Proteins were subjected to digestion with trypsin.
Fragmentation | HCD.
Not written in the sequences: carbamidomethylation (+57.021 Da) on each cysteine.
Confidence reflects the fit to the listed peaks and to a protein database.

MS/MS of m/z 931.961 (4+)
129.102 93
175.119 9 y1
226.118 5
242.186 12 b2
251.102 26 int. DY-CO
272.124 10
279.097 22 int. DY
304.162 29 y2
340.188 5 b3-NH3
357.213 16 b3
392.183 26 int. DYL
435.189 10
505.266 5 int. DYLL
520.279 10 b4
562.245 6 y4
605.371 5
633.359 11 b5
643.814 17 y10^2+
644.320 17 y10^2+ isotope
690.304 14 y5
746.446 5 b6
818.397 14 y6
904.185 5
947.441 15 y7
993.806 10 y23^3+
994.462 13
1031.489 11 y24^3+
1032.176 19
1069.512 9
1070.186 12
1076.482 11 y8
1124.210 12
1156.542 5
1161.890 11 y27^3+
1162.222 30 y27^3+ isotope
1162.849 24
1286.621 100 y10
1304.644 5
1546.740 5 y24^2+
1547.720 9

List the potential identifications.
IKDYLLMEEEFIRNQEQMKPLEEKQEEER
Certainty: secure, 99%
Alternatives: none in contention

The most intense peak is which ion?
The signal at m/z 1286.621 is annotated y10: the last 10 residues (PLEEKQEEER), charge 1+.